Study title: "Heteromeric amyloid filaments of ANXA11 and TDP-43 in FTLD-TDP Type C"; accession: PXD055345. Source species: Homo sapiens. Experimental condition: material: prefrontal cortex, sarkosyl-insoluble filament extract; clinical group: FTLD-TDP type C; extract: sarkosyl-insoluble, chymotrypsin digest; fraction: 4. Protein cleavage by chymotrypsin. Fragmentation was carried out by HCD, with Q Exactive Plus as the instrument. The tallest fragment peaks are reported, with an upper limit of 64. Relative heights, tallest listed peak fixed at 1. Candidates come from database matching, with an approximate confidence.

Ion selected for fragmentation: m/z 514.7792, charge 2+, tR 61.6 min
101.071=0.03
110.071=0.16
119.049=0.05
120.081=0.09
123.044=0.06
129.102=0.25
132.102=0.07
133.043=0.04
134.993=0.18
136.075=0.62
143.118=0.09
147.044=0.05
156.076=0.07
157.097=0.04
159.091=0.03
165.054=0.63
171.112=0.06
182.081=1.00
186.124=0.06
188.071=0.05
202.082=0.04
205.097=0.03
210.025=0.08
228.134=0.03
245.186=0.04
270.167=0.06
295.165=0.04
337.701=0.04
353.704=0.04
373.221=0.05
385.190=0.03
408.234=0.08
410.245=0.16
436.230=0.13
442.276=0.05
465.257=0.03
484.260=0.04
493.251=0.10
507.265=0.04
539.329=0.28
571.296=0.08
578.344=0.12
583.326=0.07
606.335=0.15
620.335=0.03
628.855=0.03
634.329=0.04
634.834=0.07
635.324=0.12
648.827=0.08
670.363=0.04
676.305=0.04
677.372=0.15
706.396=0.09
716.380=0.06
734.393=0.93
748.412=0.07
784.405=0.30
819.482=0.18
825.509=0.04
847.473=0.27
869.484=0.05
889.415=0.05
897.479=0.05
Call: VGAAHGLAGIY
Confidence: high
Calculated mass: 1027.5451 Da; Matched intensity: 56%; Bonds covered: 8 of 10; Species: Homo sapiens; Observed mass: 1027.544 Da; Stretches of unproven order: V1-G2, A4-H5
Identified fragments: 182.081 -> y1 +Y; 295.165 -> y2 +I; 157.097 -> b2 +VG; 228.134 -> b3 +A; 436.230 -> b5 +AH; 493.251 -> b6 +G; 606.335 -> b7 +L; 677.372 -> b8 +A; 734.393 -> b9 +G; 847.473 -> b10 +I; 716.380 -> b9-18; 129.102 -> a2; 408.234 -> a5; 465.257 -> a6; 578.344 -> a7; 706.396 -> a9; 819.482 -> a10; 143.118 -> GL-28 internal; 171.112 -> GL internal; 110.071 -> imm H; 136.075 -> imm Y